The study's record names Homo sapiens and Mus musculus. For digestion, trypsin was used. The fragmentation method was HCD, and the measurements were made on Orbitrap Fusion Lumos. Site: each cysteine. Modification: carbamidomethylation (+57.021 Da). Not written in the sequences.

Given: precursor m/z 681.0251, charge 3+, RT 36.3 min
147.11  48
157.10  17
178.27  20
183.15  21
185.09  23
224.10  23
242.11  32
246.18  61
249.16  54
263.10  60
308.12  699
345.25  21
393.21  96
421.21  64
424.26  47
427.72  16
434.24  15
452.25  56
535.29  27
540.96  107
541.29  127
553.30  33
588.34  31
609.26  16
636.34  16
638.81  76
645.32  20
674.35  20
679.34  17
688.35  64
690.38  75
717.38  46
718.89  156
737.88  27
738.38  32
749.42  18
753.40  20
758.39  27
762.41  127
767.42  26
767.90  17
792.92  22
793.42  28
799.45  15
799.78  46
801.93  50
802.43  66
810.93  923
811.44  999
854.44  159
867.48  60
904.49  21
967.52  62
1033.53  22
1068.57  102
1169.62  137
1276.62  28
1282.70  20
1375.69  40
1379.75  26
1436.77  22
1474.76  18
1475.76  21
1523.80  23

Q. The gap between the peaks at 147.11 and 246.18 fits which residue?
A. Between the peaks lies a gap of 99.07, matching valine (V), for which the residue mass is 99.07.

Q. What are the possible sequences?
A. SGYIPSGPITTIHENEVVK
Probability correct: 99%

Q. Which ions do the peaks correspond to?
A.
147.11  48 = y1
157.10  17 = internal PS-CO
178.27  20 = unknown
183.15  21 = unknown
185.09  23 = internal PS
224.10  23 = internal PSG-H2O
242.11  32 = internal PSG
246.18  61 = y2
249.16  54 = unknown
263.10  60 = unknown
308.12  699 = b3
345.25  21 = y3
393.21  96 = a4
421.21  64 = b4
424.26  47 = unknown
427.72  16 = y7++
434.24  15 = unknown
452.25  56 = internal PSGPI
535.29  27 = unknown
540.96  107 = unknown
541.29  127 = unknown
553.30  33 = internal PSGPIT
588.34  31 = y5
609.26  16 = unknown
636.34  16 = unknown
638.81  76 = unknown
645.32  20 = unknown
674.35  20 = unknown
679.34  17 = unknown
688.35  64 = unknown
690.38  75 = y12++
717.38  46 = y6
718.89  156 = y13++
737.88  27 = unknown
738.38  32 = unknown
749.42  18 = unknown
753.40  20 = y14-H2O++
758.39  27 = unknown
762.41  127 = y14++
767.42  26 = unknown
767.90  17 = unknown
792.92  22 = unknown
793.42  28 = unknown
799.45  15 = unknown
799.78  46 = unknown
801.93  50 = y15-H2O++
802.43  66 = y15-H2O++ iso1
810.93  923 = y15++
811.44  999 = y15++ iso1
854.44  159 = y7
867.48  60 = y16++
904.49  21 = unknown
967.52  62 = y8
1033.53  22 = unknown
1068.57  102 = y9
1169.62  137 = y10
1276.62  28 = unknown
1282.70  20 = y11
1375.69  40 = unknown
1379.75  26 = y12
1436.77  22 = y13
1474.76  18 = unknown
1475.76  21 = unknown
1523.80  23 = y14

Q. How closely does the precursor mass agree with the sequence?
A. The theoretical value, m/z 681.0249, yields a relative error of +0.3 ppm.

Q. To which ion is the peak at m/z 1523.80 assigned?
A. m/z 1523.80 is y14: the last 14 residues (SGPITTIHENEVVK), charge 1+.

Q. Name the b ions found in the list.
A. b3 and b4.

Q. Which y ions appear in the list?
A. y1, y2, y3, y5, y6, y7, y8, y9, y10, y11, y12, y13, y14, y15 and y16.